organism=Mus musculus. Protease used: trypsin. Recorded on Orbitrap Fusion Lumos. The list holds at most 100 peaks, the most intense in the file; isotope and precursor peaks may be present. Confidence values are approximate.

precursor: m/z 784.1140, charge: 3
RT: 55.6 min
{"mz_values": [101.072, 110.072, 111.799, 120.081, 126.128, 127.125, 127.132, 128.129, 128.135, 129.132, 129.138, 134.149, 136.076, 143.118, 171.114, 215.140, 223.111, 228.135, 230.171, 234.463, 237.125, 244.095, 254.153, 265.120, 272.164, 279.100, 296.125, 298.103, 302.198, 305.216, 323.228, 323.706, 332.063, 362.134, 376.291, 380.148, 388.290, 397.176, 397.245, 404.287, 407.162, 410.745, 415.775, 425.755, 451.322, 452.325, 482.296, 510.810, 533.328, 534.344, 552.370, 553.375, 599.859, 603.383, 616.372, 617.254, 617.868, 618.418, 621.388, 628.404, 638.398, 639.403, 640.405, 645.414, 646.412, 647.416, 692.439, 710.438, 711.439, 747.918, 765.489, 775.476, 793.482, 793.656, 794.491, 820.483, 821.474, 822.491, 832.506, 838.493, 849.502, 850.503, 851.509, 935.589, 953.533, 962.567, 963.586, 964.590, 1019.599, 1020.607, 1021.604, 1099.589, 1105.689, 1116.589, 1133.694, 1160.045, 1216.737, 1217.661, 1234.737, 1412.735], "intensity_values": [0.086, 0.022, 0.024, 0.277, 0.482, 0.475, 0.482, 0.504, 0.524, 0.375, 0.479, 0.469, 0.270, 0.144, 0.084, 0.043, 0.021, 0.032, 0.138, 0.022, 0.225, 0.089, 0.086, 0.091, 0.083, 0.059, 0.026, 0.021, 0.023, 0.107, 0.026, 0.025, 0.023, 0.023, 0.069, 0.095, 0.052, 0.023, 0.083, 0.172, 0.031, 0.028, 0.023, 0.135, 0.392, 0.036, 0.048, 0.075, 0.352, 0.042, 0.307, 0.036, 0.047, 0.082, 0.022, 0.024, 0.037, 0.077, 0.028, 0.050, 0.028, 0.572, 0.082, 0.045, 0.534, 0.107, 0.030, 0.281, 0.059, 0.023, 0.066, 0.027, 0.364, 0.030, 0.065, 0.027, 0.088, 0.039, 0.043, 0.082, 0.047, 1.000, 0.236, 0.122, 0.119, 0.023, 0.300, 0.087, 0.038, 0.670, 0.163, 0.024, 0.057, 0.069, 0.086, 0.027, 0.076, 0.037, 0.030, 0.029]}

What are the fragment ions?
ion	m/z
y1	451.322
y2	552.370
y3	639.403
y4	710.438
y5	838.493
y6	953.533
y7	1116.589
b1	404.287
b2	533.328
b3	646.412
b4	793.482
b5	850.503
b6	963.586
b7	1020.607
b8	1133.694
b9	1234.737
y3-H2O	621.388
y5-H2O	820.483
y5-NH3	821.474
y5-H2O 2+	410.745
b3-H2O	628.404
b4-H2O	775.476
b9-H2O	1216.737
a1	376.291
a3	618.418
a4	765.489
a6	935.589
internal GL-CO	143.118
internal GL	171.114
internal IT	215.140
internal GLG	228.135
internal TY-CO	237.125
internal DQ	244.095
internal GIT-H2O	254.153
internal TY	265.120
internal GIT	272.164
internal YD	279.100
internal TYD-H2O	362.134
internal TYD	380.148
imm. Q	101.072
imm. F	120.081
imm. Y	136.076
intact tag	305.216
reporter ion	126.128
reporter ion	127.125
reporter ion	127.132
reporter ion	128.129
reporter ion	128.135
reporter ion	129.132
reporter ion	129.138
reporter ion	134.149
y1 13C	452.325
y2 13C	553.375
y3 13C	640.405
b3 13C	647.416
y4 13C	711.439
b4 13C	794.491
b5 13C	851.509
b6 13C	964.590
b7 13C	1021.604

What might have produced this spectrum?
(tmtpro)-VELFGLGITYDQASTK(tmtpro) 99%

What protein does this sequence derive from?
Microtubule-associated protein 2 (Map2, P20357), residues 989 to 1004.

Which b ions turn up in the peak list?
b1, b2, b3, b4, b5, b6, b7, b8 and b9.

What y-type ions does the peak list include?
y1, y2, y3, y4, y5, y6 and y7.

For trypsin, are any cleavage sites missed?
Missed cleavages: none.